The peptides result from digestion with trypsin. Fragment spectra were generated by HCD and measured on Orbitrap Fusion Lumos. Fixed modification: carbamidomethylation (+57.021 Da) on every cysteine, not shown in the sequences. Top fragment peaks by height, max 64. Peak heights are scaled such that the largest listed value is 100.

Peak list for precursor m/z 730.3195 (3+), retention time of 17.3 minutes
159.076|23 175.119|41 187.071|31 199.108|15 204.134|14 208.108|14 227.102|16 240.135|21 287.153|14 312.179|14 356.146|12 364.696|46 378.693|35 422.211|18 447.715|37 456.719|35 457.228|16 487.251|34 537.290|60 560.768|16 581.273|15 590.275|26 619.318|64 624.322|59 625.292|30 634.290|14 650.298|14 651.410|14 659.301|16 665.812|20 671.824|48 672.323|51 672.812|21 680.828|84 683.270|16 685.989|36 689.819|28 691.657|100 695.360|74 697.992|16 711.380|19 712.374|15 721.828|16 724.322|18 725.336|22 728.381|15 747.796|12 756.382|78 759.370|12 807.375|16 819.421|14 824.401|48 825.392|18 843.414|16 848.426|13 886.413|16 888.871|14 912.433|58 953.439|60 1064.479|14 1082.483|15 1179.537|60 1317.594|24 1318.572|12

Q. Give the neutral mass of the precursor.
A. That works out to 2187.937 Da: (m/z − 1.00728) × 3.

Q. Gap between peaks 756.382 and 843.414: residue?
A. The gap equals 87.032 and corresponds to serine (S), which has a residue mass of 87.032.

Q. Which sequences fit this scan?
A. FRVSEHSS[+79.9663]PEEEASPHQR (secure, 99%)

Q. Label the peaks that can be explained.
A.
  159.076 internal AS
  175.119 y1
  199.108 internal PE-CO
  227.102 internal PE
  287.153 b2-NH3
  356.146 internal PEE
  378.693 b6^2
  422.211 b7^2
  456.719 b8-H3PO4^2
  537.290 y4
  581.273 y10-H2O^2
  590.275 y10^2
  619.318 b5
  624.322 y5
  634.290 b11-H3PO4^2
  683.270 b11^2
  695.360 y6
  724.322 precursor-H2O^3
  728.381 a6
  747.796 b12^2
  756.382 b6
  807.375 y7-NH3
  824.401 y7
  825.392 b7-H2O
  843.414 b7
  912.433 b8-H3PO4
  953.439 y8
  1064.479 y9-H2O
  1082.483 y9
  1179.537 y10

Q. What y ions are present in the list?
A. y1, y4, y5, y6, y7, y8, y9 and y10.